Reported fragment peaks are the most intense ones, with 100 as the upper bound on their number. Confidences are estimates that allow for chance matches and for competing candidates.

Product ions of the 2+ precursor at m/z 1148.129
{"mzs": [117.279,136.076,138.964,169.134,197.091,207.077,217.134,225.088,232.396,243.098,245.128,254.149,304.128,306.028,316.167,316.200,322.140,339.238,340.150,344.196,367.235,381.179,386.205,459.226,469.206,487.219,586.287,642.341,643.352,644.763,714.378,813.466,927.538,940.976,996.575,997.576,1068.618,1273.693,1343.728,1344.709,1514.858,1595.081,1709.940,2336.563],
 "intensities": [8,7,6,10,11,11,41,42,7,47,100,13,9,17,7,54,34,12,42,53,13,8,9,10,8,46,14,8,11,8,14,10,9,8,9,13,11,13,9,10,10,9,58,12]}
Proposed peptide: [Acetyl]-EAPFVPVGIAGFAAIVAYGLYK
Match confidence: uncertain
Neutral mass: 2294.243 Da
Marked peaks: int(PF) = 245.128, y17 = 1709.940, int(PFV) = 344.196, b2 = 243.098, b4 = 487.219, b2-H2O = 225.088, b3 = 340.150, int(PF-CO) = 217.134, b3-H2O = 322.140, b5 = 586.287, y6 = 714.378, int(PVG) = 254.149, int(PVGI) = 367.235, y9 = 997.576, y5 = 643.352, y10 = 1068.618, a4 = 459.226, y7 = 813.466, y13 = 1343.728, b4-H2O = 469.206, immonium Y = 136.076, int(APF) = 316.167

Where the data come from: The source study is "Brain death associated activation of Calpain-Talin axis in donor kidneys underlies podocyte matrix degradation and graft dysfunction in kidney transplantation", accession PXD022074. Species of origin: Homo sapiens. The sample: run type: fraction series; material: kidney cortex biopsy, pooled; fraction: gel slice 23. Protein digestion was performed with trypsin. Acquisition was done on Q Exactive HF.